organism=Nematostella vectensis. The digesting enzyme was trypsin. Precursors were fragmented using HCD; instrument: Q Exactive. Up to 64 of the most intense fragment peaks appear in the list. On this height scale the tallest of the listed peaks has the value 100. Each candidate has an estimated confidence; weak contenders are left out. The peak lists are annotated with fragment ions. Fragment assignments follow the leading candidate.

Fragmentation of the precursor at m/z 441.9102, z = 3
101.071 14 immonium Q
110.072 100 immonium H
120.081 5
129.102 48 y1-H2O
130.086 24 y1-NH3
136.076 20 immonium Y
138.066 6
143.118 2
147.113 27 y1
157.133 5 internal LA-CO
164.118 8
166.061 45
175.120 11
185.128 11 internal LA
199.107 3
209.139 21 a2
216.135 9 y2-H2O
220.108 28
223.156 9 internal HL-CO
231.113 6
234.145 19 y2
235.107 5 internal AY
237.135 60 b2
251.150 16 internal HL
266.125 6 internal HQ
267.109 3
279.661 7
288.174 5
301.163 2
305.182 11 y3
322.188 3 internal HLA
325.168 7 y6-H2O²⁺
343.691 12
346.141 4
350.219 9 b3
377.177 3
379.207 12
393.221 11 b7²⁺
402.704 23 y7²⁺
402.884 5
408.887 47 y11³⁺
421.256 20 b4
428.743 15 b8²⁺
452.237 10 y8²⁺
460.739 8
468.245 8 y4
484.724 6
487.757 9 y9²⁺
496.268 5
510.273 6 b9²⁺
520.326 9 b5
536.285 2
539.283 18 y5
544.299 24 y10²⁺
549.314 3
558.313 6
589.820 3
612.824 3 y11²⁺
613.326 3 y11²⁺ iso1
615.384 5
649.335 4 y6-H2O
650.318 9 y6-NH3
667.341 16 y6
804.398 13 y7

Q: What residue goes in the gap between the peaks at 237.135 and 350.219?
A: Gap of 113.084 observed, consistent with residue mass 113.084 for leucine or isoleucine (L/I).

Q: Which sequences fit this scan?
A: VHLAVHQAYASK
Match confidence: 0.99